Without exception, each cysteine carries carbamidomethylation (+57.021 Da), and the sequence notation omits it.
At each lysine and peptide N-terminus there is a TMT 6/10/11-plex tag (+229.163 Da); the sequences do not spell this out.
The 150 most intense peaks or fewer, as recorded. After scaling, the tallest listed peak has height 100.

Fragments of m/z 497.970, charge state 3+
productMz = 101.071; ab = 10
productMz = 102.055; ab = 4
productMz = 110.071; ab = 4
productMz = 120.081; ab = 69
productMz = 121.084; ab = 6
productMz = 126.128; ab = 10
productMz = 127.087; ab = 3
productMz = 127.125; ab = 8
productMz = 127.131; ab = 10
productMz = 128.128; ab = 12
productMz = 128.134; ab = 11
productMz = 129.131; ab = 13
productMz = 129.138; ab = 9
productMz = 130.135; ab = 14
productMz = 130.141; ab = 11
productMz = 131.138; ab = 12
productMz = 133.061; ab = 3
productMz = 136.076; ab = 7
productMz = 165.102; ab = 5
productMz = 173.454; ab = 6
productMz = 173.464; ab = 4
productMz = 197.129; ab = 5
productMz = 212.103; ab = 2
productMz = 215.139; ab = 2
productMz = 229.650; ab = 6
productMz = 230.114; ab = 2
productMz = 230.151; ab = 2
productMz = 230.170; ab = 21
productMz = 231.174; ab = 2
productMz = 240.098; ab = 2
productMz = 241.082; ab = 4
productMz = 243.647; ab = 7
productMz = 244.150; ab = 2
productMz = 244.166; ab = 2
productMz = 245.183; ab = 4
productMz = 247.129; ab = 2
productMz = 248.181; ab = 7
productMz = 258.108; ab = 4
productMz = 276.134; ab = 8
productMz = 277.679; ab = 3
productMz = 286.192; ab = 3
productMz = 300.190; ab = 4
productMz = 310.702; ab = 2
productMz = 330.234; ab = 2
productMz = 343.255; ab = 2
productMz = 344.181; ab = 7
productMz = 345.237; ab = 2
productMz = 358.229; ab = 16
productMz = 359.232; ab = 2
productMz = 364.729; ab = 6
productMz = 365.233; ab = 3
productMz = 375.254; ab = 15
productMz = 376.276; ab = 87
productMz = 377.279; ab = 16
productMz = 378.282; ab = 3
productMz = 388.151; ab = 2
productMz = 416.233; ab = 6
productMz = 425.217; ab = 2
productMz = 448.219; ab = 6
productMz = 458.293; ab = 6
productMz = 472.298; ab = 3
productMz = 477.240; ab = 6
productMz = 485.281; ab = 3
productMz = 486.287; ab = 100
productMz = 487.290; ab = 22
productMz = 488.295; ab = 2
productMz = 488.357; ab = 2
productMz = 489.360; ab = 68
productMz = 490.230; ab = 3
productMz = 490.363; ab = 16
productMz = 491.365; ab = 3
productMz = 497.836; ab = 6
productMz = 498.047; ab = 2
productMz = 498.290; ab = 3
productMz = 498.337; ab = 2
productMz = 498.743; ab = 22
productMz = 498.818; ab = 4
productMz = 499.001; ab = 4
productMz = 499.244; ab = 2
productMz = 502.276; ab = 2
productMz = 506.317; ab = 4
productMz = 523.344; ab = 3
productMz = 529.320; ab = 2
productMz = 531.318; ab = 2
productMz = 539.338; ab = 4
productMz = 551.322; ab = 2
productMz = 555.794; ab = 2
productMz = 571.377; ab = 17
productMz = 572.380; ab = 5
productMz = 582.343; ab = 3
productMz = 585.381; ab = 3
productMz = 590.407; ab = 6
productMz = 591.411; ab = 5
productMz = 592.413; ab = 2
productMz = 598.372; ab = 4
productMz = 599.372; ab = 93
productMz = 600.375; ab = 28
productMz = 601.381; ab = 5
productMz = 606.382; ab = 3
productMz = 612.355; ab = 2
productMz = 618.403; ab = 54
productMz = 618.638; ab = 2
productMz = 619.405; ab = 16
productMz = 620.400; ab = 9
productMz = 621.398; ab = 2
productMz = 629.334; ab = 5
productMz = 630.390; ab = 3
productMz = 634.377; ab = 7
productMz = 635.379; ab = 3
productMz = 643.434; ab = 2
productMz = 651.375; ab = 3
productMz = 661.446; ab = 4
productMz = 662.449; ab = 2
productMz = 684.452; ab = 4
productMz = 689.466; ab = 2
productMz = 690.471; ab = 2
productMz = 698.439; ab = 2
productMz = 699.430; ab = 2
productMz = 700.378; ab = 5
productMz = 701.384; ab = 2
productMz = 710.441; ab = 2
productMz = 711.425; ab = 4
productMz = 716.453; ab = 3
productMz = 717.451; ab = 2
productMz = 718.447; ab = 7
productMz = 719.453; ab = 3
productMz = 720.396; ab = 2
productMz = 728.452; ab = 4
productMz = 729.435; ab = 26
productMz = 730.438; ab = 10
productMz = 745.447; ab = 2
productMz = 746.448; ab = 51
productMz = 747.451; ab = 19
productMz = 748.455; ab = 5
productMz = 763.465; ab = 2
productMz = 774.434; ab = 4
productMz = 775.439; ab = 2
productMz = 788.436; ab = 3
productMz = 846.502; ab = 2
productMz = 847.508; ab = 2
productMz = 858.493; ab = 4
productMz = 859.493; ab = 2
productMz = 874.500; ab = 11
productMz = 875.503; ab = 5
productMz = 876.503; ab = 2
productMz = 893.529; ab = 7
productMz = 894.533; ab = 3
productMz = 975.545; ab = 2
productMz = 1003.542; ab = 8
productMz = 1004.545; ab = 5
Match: QQLFQELK (confident, 99%)
Mods: only the fixed ones | Backbone bonds with an ion: 6 of 7 | From protein: Chaperone Ric-8A (RIC8A, Q9NPQ8) | Residues: 180-187 | Observed mass: 1490.888 Da | Order not shown by the fragments: F4-Q5
Peak annotations: 101.071: Q immonium, 102.055: E immonium, 120.081: F immonium, 121.084: F immonium iso1, 126.128: tag reporter, 127.125: tag reporter, 127.131: tag reporter, 128.128: tag reporter, 128.134: tag reporter, 129.131: tag reporter, 129.138: tag reporter, 130.135: tag reporter, 130.141: tag reporter, 131.138: tag reporter, 230.114: int QE-CO, 230.170: cleaved tag, 231.174: cleaved tag iso1, 240.098: int QE-H2O, 245.183: y2++, 258.108: int QE, 276.134: int FQ, 330.234: a1, 358.229: b1, 359.232: b1 iso1, 364.729: y4-H2O++, 365.233: y4-H2O++ iso1, 376.276: y1, 377.279: y1 iso1, 378.282: y1 iso2, 458.293: a2, 486.287: b2, 487.290: b2 iso1, 488.295: b2 iso2, 489.360: y2, 490.363: y2 iso1, 491.365: y2 iso2, 571.377: a3, 572.380: a3 iso1, 582.343: b3-NH3, 599.372: b3, 600.375: b3 iso1, 601.381: b3 iso2, 618.403: y3, 619.405: y3 iso1, 728.452: y4-H2O, 729.435: y4-NH3, 730.438: y4-NH3 iso1, 746.448: parent++, 846.502: a5, 847.508: a5 iso1, 874.500: b5, 875.503: b5 iso1, 876.503: b5 iso2, 893.529: y5, 894.533: y5 iso1, 975.545: a6, 1003.542: b6, 1004.545: b6 iso1

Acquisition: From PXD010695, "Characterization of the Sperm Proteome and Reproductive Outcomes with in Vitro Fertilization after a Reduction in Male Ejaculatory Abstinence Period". Species of origin: Homo sapiens. Experimental condition: material: sperm from semen; clinical group: normal. Digestion protease: trypsin. Mass spectrometer: Orbitrap Fusion. Fragmentation method: HCD.